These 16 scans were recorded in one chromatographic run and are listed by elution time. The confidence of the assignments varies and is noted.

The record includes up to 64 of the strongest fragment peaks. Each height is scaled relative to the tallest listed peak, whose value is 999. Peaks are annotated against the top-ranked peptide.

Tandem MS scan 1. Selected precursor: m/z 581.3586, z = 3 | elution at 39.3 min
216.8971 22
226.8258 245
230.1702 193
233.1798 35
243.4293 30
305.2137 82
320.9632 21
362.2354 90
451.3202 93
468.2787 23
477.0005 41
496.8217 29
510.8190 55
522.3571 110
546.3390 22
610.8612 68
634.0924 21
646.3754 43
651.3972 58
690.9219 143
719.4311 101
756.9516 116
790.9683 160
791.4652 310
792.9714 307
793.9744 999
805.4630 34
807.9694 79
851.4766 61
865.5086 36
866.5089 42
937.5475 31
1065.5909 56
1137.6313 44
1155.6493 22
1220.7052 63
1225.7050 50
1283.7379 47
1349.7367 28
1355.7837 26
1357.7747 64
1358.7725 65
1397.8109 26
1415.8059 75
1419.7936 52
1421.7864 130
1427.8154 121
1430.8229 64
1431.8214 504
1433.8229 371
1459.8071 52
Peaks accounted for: {"y1 +K[TMTpro]": 451.32, "y2 +A": 522.36, "y3 +E": 651.40, "y5 +EA": 851.48, "y7^2 +PK[TMTpro]": 690.92, "b1 +[TMTpro]-G": 362.24, "b4^2 +PK[TMTpro]E": 510.82, "b5^2 +A": 546.34, "b6 +E": 1220.71, "b6^2": 610.86, "b7^2 +A": 646.38, "tag ion": 305.21}
Proposed peptide: [TMTpro]-GPK[TMTpro]EAEAK[TMTpro], fairly confident, 90%

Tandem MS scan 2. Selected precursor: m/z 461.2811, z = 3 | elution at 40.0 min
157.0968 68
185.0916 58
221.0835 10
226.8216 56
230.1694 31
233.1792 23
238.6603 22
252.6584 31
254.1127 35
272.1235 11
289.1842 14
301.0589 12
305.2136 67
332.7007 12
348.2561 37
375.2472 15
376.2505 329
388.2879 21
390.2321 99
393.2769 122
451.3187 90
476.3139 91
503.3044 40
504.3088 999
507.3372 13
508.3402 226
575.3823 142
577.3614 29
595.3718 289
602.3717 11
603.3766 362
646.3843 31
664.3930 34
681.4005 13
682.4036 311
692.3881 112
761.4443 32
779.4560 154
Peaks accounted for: {"y1 +K[TMTpro]": 451.32, "y2 +G": 508.34, "y3 +S": 595.37, "y4 +S": 682.40, "y5 +P": 779.46, "y5^2": 390.23, "b1 +[TMTpro]-A": 376.25, "b2 +Q": 504.31, "b3 +V": 603.38, "y3-H2O": 577.36, "y3-H2O^2": 289.18, "y4-H2O": 664.39, "y4-H2O^2": 332.70, "y5-H2O": 761.44, "a1": 348.26, "a2": 476.31, "a3": 575.38, "int(PS-CO)": 157.10, "int(PS)": 185.09, "int(PSS-H2O)": 254.11, "int(PSS)": 272.12, "tag ion": 305.21}
Proposed peptide: [TMTpro]-AQVPSSGK[TMTpro], confident, 99%

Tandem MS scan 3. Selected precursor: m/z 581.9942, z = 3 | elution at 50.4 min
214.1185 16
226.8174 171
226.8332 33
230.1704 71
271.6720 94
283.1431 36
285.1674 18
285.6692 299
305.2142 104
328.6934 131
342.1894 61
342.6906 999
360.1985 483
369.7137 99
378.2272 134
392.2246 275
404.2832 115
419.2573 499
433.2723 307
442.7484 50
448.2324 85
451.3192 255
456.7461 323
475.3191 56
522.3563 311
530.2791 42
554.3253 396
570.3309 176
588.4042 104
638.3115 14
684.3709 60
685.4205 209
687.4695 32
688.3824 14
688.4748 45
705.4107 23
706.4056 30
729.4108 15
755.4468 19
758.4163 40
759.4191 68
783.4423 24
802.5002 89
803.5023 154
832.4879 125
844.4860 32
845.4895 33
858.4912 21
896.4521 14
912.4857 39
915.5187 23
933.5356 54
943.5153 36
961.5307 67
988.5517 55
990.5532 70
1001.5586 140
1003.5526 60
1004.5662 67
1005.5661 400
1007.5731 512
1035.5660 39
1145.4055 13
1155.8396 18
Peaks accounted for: {"y1 +K[TMTpro]": 451.32, "y2 +A": 522.36, "y3 +Y": 685.42, "y4 +F": 832.49, "y5 +E": 961.53, "b1 +[TMTpro]-Q": 433.27, "b2 +H": 570.33, "b2^2": 285.67, "b3 +N": 684.37, "b3^2": 342.69, "b4 +V": 783.44, "b4^2": 392.22, "b5 +E": 912.49, "b5^2": 456.75, "b6^2 +F": 530.28, "y5-H2O": 943.52, "b5-NH3^2": 448.23, "a4": 755.45, "int(NV)": 214.12, "tag ion": 305.21}
Proposed peptide: [TMTpro]-QHNVEFYAK[TMTpro], confident, 99%
Further peaks fit a co-eluting peptide: [TMTpro]-VALVDGQR [z=2] - y3 360.20, b2 475.32, b3 588.40, b4 687.47, y7 758.42, b5 802.50

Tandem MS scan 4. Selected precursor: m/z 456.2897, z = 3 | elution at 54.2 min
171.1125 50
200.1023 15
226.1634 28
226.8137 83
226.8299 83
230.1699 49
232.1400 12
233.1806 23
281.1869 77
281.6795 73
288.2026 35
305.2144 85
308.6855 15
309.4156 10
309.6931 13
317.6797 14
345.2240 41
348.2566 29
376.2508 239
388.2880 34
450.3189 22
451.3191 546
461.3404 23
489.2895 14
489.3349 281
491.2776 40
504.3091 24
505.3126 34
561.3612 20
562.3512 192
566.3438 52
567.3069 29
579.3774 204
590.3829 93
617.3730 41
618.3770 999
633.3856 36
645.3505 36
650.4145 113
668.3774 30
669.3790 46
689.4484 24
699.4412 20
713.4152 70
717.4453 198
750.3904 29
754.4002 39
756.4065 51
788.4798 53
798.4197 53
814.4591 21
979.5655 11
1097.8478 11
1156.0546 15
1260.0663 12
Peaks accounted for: {"y1 +K[TMTpro]": 451.32, "y1^2": 226.16, "y2 +Q": 579.38, "y3 +A": 650.41, "b1 +[TMTpro]-A": 376.25, "b2 +L": 489.33, "b3 +E": 618.38, "b4 +V": 717.45, "b5 +A": 788.48, "y2-NH3": 562.35, "y2-NH3^2": 281.68, "y3-NH3": 633.39, "b4-H2O": 699.44, "a1": 348.26, "a2": 461.34, "a3": 590.38, "a4": 689.45, "int(VA)": 171.11, "int(AQ)": 200.10, "tag ion": 305.21}
Proposed peptide: [TMTpro]-ALEVAQK[TMTpro], confident, 99%

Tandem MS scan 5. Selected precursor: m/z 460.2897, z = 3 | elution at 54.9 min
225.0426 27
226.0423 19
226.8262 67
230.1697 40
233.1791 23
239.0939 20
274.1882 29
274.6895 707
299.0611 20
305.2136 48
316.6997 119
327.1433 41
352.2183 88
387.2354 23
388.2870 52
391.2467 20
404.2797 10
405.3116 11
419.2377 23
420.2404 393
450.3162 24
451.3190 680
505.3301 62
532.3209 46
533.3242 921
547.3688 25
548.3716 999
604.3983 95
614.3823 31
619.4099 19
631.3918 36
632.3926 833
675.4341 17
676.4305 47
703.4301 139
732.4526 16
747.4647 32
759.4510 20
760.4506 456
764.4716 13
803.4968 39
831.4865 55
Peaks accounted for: {"y1 +K[TMTpro]": 451.32, "y2 +P": 548.37, "y2^2": 274.69, "y3 +A": 619.41, "y4 +G": 676.43, "y5 +A": 747.46, "b1 +[TMTpro]-D": 420.24, "b2 +L": 533.32, "b3 +V": 632.39, "b4 +A": 703.43, "b5 +G": 760.45, "b6 +A": 831.49, "b3-H2O": 614.38, "a2": 505.33, "a3": 604.40, "a4": 675.43, "a5": 732.45, "a6": 803.50, "tag ion": 305.21}
Proposed peptide: [TMTpro]-DLVAGAPK[TMTpro], confident, 99%

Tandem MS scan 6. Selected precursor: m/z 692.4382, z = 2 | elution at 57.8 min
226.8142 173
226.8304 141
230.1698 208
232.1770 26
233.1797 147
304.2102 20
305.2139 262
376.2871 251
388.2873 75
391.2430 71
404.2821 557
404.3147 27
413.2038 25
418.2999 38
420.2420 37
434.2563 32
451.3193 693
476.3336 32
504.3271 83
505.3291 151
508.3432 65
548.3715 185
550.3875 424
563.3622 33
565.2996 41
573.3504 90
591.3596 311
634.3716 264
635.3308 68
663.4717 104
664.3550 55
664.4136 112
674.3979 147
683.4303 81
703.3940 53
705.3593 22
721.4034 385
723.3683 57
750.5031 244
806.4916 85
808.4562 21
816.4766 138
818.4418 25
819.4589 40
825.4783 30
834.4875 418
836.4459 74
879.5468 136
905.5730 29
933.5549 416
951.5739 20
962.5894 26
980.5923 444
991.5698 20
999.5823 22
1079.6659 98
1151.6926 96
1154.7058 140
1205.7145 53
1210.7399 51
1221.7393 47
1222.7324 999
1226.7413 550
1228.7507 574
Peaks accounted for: {"y1 +K[TMTpro]": 451.32, "y2 +V": 550.39, "y3 +I": 663.47, "y4 +S": 750.50, "y5 +E": 879.55, "y6 +T": 980.59, "b1 +[TMTpro]-V": 404.28, "b2 +T": 505.33, "b3 +E": 634.37, "b4 +S": 721.40, "b5 +I": 834.49, "b6 +V": 933.55, "y6-H2O": 962.59, "b4-H2O": 703.39, "b5-H2O": 816.48, "a1": 376.29, "a5": 806.49, "prec-H2O^2": 683.43, "tag ion": 305.21}
Proposed peptide: [TMTpro]-VTESIVK[TMTpro], confident, 99%

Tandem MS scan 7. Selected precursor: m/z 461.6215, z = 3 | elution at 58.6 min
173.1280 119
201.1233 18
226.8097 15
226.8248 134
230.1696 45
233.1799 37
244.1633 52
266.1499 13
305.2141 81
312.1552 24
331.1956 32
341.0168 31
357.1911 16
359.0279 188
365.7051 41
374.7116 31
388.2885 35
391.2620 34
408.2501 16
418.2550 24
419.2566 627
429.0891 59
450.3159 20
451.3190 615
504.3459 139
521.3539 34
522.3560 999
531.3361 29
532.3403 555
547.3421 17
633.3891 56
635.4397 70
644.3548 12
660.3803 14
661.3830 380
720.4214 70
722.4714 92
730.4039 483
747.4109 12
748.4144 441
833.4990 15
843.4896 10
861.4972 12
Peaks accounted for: {"y1 +K[TMTpro]": 451.32, "y2 +A": 522.36, "y3 +I": 635.44, "y4 +S": 722.47, "b1 +[TMTpro]-N": 419.26, "b2 +L": 532.34, "b3 +E": 661.38, "b4 +S": 748.41, "b5 +I": 861.50, "y5-H2O": 833.50, "b3-NH3": 644.35, "b4-H2O": 730.40, "b5-H2O": 843.49, "a1": 391.26, "a2": 504.35, "a3": 633.39, "a4": 720.42, "int(SI-CO)": 173.13, "int(SI)": 201.12, "tag ion": 305.21}
Proposed peptide: [TMTpro]-NLESIAK[TMTpro], confident, 99%

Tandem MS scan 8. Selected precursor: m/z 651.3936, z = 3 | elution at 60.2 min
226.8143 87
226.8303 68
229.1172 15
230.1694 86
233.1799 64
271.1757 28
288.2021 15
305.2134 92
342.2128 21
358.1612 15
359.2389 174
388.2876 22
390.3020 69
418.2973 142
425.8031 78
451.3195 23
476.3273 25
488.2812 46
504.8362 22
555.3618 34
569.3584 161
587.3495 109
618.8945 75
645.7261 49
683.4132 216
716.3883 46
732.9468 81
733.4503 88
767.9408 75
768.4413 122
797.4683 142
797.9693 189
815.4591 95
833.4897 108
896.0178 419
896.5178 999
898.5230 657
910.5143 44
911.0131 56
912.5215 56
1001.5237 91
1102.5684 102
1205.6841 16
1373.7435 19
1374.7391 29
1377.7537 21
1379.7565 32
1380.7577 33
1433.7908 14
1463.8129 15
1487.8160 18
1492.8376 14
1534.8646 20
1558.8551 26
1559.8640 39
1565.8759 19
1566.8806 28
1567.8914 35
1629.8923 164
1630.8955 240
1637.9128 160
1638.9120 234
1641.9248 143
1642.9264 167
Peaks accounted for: {"y2 +IR": 288.20, "y3 +A": 359.24, "y4 +E": 488.28, "y5 +V": 587.35, "y6 +E": 716.39, "y7 +V": 815.46, "y9 +GE": 1001.52, "y10 +T": 1102.57, "y11 +K[TMTpro]": 1534.86, "y11^2": 767.94, "b1 +[TMTpro]-I": 418.30, "b2^2 +K[TMTpro]": 425.80, "b3^2 +T": 476.33, "b4^2 +G": 504.84, "b5^2 +E": 569.36, "b6^2 +V": 618.89, "b7^2 +E": 683.41, "b8^2 +V": 732.95, "b9^2 +E": 797.47, "y2-NH3": 271.18, "y3-NH3": 342.21, "a1": 390.30, "int(EVE)": 358.16, "tag ion": 305.21, "b8^2 13C": 733.45, "y11^2 13C": 768.44, "b9^2 13C": 797.97}
Proposed peptide: [TMTpro]-IK[TMTpro]TGEVEVEAIR, confident, 99%

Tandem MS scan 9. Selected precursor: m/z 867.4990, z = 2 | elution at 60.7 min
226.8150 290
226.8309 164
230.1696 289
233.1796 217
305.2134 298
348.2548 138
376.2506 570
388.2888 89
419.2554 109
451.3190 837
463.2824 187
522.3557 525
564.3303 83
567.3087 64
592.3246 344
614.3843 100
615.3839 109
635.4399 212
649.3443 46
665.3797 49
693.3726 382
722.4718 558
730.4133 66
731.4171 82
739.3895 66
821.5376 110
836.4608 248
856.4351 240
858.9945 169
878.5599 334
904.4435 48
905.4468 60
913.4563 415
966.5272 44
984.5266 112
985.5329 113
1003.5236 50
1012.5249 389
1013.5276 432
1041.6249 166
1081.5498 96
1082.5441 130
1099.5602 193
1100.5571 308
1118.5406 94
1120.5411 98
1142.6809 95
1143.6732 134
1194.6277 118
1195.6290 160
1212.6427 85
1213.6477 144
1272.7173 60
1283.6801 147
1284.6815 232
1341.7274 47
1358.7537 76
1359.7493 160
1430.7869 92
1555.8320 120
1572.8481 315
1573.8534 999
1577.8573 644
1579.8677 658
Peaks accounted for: {"y1 +K[TMTpro]": 451.32, "y2 +A": 522.36, "y3 +L": 635.44, "y4 +S": 722.47, "y5 +V": 821.54, "y6 +G": 878.56, "y7 +Y": 1041.62, "y8 +T": 1142.68, "y10 +SE": 1358.75, "b1 +[TMTpro]-A": 376.25, "b2 +S": 463.28, "b3 +E": 592.32, "b4 +T": 693.37, "b5 +Y": 856.44, "b6 +G": 913.46, "b7 +V": 1012.52, "b8 +S": 1099.56, "b9 +L": 1212.64, "b10 +A": 1283.68, "y10-NH3": 1341.73, "b8-H2O": 1081.55, "b9-H2O": 1194.63, "a1": 348.25, "a3": 564.33, "a4": 665.38, "a7": 984.53, "tag ion": 305.21, "a7 13C": 985.53, "b7 13C": 1013.53, "b8-H2O 13C": 1082.54, "b9-H2O 13C": 1195.63, "b10 13C": 1284.68}
Proposed peptide: [TMTpro]-ASETYGVSLAK[TMTpro], confident, 99%

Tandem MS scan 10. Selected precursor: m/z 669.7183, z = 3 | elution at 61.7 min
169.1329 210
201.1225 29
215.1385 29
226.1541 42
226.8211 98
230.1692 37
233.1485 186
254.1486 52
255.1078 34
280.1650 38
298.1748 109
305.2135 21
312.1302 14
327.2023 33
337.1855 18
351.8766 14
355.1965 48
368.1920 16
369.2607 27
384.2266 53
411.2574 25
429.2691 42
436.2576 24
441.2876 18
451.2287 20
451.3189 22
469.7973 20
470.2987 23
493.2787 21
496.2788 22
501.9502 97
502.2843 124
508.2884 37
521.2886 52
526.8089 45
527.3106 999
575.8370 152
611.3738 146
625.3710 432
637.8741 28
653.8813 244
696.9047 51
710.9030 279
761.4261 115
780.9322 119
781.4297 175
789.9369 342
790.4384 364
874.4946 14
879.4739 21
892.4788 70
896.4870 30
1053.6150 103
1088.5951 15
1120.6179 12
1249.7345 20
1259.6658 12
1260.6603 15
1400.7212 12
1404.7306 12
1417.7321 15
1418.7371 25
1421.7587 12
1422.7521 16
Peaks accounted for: {"y2 +TI": 233.15, "y4 +PV": 429.27, "b1^2 +[TMTpro]-K[TMTpro]": 369.26, "b3^2 +GS": 441.29, "b4^2 +G": 469.80, "b5 +D": 1053.62, "b5^2": 527.31, "b6^2 +P": 575.84, "b7 +V": 1249.73, "b7^2": 625.37, "b8^2 +G": 653.88, "b9^2 +N": 710.90, "b10^2 +T": 761.43, "b11^2 +G": 789.94, "y2-H2O": 215.14, "y4-H2O": 411.26, "b11-H2O^2": 780.93, "b11-NH3^2": 781.43, "int(VT)": 201.12, "int(PVG)": 254.15, "int(PVT-H2O)": 280.17, "int(PVT)": 298.17, "int(TGPV)": 355.20, "int(PVGN)": 368.19, "tag ion": 305.21, "b4^2 13C": 470.30, "b11^2 13C": 790.44}
Proposed peptide: [TMTpro]-K[TMTpro]GSGDPVGNTGPVTI, confident, 99%

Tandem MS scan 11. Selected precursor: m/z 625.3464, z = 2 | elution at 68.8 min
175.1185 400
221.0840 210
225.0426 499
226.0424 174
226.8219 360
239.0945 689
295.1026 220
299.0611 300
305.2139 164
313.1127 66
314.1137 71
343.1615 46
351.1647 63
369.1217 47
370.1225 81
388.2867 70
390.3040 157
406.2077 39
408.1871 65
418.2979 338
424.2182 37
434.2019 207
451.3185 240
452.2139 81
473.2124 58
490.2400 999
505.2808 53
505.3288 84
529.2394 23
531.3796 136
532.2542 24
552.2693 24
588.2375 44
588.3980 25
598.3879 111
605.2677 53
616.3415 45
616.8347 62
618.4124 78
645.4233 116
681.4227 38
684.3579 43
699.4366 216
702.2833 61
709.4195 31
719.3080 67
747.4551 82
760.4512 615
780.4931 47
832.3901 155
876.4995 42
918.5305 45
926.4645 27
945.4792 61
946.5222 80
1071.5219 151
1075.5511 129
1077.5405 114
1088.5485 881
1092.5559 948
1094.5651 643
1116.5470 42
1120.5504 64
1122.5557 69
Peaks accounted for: {"y1 +R": 175.12, "y3 +WE": 490.24, "y4 +D": 605.27, "y5 +N": 719.31, "y6 +L": 832.39, "b1 +[TMTpro]-I": 418.30, "b2 +L": 531.38, "b3 +N": 645.42, "b4 +D": 760.45, "b5 +W": 946.52, "y3-NH3": 473.21, "y4-NH3": 588.24, "y5-NH3": 702.28, "y6-NH3^2": 408.19, "a1": 390.30, "a5": 918.53, "prec-H2O^2": 616.34, "prec-NH3^2": 616.83, "int(LND)": 343.16, "int(LNDW)": 529.24, "tag ion": 305.21}
Proposed peptide: [TMTpro]-ILNDWER, confident, 99%
Further peaks fit a co-eluting peptide: [TMTpro]-LSLEEANQAMHGLR [z=3] - b2 505.33, b3 618.41, y6 684.36, b4 747.46, b5 876.50, y8 926.46

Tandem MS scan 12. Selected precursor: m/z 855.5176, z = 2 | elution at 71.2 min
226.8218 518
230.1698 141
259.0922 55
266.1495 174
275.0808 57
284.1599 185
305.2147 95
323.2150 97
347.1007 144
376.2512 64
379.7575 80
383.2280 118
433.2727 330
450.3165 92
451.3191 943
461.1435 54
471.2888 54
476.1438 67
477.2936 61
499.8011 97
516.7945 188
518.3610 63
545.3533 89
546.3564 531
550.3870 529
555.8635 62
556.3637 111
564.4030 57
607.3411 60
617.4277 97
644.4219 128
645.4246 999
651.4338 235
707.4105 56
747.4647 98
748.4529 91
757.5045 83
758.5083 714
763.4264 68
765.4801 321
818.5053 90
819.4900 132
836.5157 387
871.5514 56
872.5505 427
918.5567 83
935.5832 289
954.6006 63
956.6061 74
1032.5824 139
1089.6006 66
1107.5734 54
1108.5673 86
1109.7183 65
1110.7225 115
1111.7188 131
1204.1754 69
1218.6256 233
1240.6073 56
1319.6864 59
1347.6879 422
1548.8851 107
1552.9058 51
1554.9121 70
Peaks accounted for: {"y1 +K[TMTpro]": 451.32, "y2 +L": 564.40, "b1 +[TMTpro]-A": 376.25, "b2 +T": 477.29, "tag ion": 305.21}
Proposed peptide: [TMTpro]-ATGIQLEELK[TMTpro], leaning, 70%

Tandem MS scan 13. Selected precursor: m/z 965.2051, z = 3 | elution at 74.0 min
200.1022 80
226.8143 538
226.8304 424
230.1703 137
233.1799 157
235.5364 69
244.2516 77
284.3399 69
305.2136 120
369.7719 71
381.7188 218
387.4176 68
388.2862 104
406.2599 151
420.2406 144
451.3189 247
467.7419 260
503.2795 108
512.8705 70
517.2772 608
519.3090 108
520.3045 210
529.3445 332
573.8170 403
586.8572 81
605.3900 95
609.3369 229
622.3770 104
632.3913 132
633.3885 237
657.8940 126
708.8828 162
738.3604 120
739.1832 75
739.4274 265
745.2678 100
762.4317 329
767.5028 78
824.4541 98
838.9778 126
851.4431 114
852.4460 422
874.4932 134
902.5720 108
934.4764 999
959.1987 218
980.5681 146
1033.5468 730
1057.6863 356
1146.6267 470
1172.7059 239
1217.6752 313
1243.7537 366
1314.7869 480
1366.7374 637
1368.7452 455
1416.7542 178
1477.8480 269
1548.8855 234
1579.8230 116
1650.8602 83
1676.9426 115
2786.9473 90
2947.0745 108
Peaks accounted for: {"y1 +K[TMTpro]": 451.32, "y4 +SSK[TMTpro]": 1057.69, "y4^2": 529.34, "y5 +D": 1172.71, "y5^2": 586.86, "y6 +A": 1243.75, "y6^2": 622.38, "y7 +A": 1314.79, "y7^2": 657.89, "y8 +Y": 1477.85, "y8^2": 739.43, "y9 +A": 1548.89, "y10 +Q": 1676.94, "y10^2": 838.98, "y11^2 +A": 874.49, "y13^2 +VL": 980.57, "b1 +[TMTpro]-T": 406.26, "b2 +N": 520.30, "b3 +L": 633.39, "b4 +E": 762.43, "b6 +GD": 934.48, "b7 +V": 1033.55, "b8 +L": 1146.63, "b9 +A": 1217.68, "b11 +QA": 1416.75, "b12 +Y": 1579.82, "b13 +A": 1650.86, "b2-NH3": 503.28, "a3": 605.39, "prec-H2O^3": 959.20, "int(AQ)": 200.10, "tag ion": 305.21}
Proposed peptide: [TMTpro]-TNLEGDVLAQAYAADSSK[TMTpro]K[TMTpro], confident, 99%

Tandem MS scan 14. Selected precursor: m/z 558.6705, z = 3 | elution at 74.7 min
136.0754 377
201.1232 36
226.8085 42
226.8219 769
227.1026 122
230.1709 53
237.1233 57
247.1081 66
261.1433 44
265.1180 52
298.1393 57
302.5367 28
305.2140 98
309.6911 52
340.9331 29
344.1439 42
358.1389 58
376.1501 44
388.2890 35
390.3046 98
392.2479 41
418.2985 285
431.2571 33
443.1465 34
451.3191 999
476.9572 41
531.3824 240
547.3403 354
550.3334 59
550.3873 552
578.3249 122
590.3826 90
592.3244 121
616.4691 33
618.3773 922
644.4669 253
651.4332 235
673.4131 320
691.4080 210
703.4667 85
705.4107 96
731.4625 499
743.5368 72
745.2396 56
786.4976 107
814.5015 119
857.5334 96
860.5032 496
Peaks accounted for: {"y1 +K[TMTpro]": 451.32, "y2 +V": 550.39, "y3 +T": 651.43, "y4 +Y": 814.50, "b1 +[TMTpro]-I": 418.30, "b2 +E": 547.34, "b3 +A": 618.38, "b4 +I": 731.46, "b5 +E": 860.50, "a1": 390.30, "a3": 590.38, "a4": 703.47, "int(TV)": 201.12, "int(YT-CO)": 237.12, "int(YT-H2O)": 247.11, "int(YT)": 265.12, "Imm-Y": 136.08, "tag ion": 305.21}
Proposed peptide: [TMTpro]-IEAIEYTVK[TMTpro], confident, 99%

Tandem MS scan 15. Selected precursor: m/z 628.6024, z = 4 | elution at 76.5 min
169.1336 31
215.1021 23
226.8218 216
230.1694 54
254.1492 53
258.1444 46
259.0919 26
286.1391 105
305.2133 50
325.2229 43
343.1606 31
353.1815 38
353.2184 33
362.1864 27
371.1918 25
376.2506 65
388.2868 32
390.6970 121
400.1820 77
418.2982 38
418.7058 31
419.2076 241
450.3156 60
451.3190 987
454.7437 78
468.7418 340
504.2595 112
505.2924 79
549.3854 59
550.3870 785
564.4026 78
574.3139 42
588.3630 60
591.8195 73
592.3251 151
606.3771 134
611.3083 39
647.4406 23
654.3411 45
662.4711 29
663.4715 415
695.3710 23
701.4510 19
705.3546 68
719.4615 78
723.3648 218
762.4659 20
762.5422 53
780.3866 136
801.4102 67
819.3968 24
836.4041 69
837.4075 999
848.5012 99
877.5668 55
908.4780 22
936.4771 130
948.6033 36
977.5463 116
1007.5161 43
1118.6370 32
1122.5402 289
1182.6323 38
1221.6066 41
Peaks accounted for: {"y1 +K[TMTpro]": 451.32, "y2 +I": 564.40, "y8": 1182.63, "y8^2": 591.82, "b1 +[TMTpro]-L": 418.30, "b3 +TS": 606.38, "b4 +I": 719.46, "b5 +E": 848.50, "b6 +E": 977.55, "y3-CH4SO": 647.44, "y4-CH4SO": 762.47, "y8-CH4SO": 1118.64, "b3-H2O": 588.36, "b4-H2O": 701.45, "int(PVG)": 254.15, "int(PVGV)": 353.22, "tag ion": 305.21}
Proposed peptide: [TMTpro]-LTSIEEPVGVPSATDM[Oxidation]IK[TMTpro], fairly confident, 90%
Further peaks fit a co-eluting peptide: [TMTpro]-AESMGGVADVLVK[TMTpro] [z=3] - b2 505.29, y2 550.39, b3 592.33, y3 663.47, b4 723.36, y4 762.54, b5 780.39, b6 837.41, y5 877.57, b7 936.48, y6 948.60, b8 1007.52, b9 1122.54, b10 1221.61

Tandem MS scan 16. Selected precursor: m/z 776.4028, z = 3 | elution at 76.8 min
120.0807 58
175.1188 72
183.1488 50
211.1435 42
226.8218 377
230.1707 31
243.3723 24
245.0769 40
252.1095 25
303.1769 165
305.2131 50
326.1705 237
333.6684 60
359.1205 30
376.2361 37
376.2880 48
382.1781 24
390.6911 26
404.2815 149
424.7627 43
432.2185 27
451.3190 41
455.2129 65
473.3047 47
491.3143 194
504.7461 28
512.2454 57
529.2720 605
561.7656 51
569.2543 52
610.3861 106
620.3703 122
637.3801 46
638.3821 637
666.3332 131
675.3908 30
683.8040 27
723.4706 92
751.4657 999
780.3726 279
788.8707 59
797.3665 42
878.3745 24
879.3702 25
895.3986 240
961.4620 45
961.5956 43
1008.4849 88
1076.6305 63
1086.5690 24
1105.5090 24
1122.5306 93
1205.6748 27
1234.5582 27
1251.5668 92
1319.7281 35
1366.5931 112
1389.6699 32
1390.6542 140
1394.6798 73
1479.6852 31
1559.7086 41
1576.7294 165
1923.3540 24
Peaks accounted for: {"y1 +R": 175.12, "y2 +Q": 303.18, "y3 +E": 432.22, "y4 +P": 529.27, "y5 +H": 666.33, "y5^2": 333.67, "y6 +N": 780.37, "y6^2": 390.69, "y7 +D": 895.40, "y8 +L": 1008.48, "y8^2": 504.75, "y9 +N": 1122.53, "y9^2": 561.77, "y10 +E": 1251.57, "y11 +D": 1366.59, "y11^2": 683.80, "y12 +L": 1479.69, "y13 +P": 1576.73, "y13^2": 788.87, "b1 +[TMTpro]-V": 404.28, "b2 +S": 491.31, "b3 +F": 638.38, "b4 +L": 751.47, "b6 +PL": 961.60, "b7 +D": 1076.63, "b8 +E": 1205.67, "b9 +N": 1319.73, "y4-NH3": 512.25, "y6-NH3^2": 382.18, "y7-NH3": 878.37, "y9-NH3": 1105.51, "y13-NH3": 1559.71, "b2-H2O": 473.30, "b3-H2O": 620.37, "a1": 376.29, "a3": 610.39, "a4": 723.47, "int(LP-CO)": 183.15, "int(LP)": 211.14, "int(DE)": 245.08, "int(NH)": 252.11, "int(PLD)": 326.17, "int(DEN)": 359.12, "int(PLDE)": 455.21, "int(PLDEN)": 569.25, "Imm-F": 120.08, "tag ion": 305.21, "y7-NH3 13C": 879.37}
Proposed peptide: [TMTpro]-VSFLPLDENLDNHPEQR, confident, 99%

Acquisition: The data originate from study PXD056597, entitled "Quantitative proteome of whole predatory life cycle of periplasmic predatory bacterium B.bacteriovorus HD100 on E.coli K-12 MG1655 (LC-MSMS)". Species of origin: Bdellovibrio bacteriovorus HD100. The sample: strain: HD100 and K-12 MG1655; material: cell pellet; genotype: wild type; medium: Ca/HEPES buffer. The peptides result from digestion with trypsin. The mass spectrometer used for acquisition was Orbitrap Fusion Lumos.